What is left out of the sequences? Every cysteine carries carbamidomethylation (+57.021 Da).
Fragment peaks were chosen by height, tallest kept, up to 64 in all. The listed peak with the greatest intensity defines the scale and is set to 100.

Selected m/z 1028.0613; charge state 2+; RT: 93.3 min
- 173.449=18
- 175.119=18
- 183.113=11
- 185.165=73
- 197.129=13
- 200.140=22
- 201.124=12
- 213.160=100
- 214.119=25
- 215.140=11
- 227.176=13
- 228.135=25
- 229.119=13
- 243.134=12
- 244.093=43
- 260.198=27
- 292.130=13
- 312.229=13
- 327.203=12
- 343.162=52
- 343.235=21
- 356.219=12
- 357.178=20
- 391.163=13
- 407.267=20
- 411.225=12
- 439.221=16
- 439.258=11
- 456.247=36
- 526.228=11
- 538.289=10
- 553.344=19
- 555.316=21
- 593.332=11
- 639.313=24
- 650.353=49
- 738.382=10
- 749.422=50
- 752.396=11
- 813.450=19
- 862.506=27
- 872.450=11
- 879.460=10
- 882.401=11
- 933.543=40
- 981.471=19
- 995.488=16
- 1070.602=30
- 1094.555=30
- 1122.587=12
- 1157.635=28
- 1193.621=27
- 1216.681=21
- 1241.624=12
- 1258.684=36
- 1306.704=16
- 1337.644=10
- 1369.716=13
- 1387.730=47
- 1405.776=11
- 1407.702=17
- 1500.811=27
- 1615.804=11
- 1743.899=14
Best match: VLVNEIETSHAIVGGEFIK (confidence 99%)
Elemental formula: C93H151N23O29
Error: +1.6 ppm
Cleavages seen: 14 of 18
Species: Fusobacterium nucleatum
Observed mass: 2054.108 Da
Peaks accounted for: a(2) 185.165, b(2) 213.160, internal VN 214.119, internal EI-CO 215.140, internal EI 243.134, internal NE 244.093, y(2) 260.198, b(3) 312.229, internal LVN 327.203, internal VNE 343.162, internal NEI 357.178, internal GGEF 391.163, y(3) 407.267, internal LVNE 456.247, b(5)-NH3 538.289, b(5) 555.316, y(5) 593.332, y(6) 650.353, y(7) 749.422, y(8) 862.506, y(16)^2 872.450, y(9) 933.543, y(10) 1070.602, b(10) 1122.587, y(11) 1157.635, b(11) 1193.621, y(12) 1258.684, b(12) 1306.704, y(13)-H2O 1369.716, y(13) 1387.730, b(13) 1405.776, y(14) 1500.811, y(16) 1743.899

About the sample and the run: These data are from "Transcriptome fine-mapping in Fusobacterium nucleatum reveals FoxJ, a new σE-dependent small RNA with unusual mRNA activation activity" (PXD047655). The sample under study is from Fusobacterium nucleatum subsp. nucleatum ATCC 23726. The sample: strain: ATCC 23726; material: cells; genome: NZ_CP028109.1. Peptides were produced with trypsin as the protease. Spectra from Orbitrap Fusion, fragmentation method HCD.